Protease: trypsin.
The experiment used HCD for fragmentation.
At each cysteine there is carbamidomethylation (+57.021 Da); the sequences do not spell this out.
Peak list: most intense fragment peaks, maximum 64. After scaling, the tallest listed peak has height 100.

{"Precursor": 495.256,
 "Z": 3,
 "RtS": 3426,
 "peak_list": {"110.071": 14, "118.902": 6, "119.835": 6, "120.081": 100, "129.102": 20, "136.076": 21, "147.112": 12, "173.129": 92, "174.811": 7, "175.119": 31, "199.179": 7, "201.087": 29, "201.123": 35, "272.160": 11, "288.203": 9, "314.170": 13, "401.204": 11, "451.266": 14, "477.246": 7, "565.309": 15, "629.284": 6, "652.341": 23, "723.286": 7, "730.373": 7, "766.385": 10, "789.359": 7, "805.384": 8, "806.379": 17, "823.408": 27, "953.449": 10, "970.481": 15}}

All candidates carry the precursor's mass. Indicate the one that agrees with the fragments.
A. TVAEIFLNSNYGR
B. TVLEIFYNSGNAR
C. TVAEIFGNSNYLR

The answer is C.

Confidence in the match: very high
Peak identities: imm F = 120.08; imm Y = 136.08; a2 = 173.13; y1 = 175.12; internal-AE = 201.09; b2 = 201.12; b3 = 272.16; y2 = 288.20; internal-AEI = 314.17; b4 = 401.20; y3 = 451.27; y4 = 565.31; y5 = 652.34; y6 = 766.39; y7-NH3 = 806.38; y7 = 823.41; y8-NH3 = 953.45; y8 = 970.48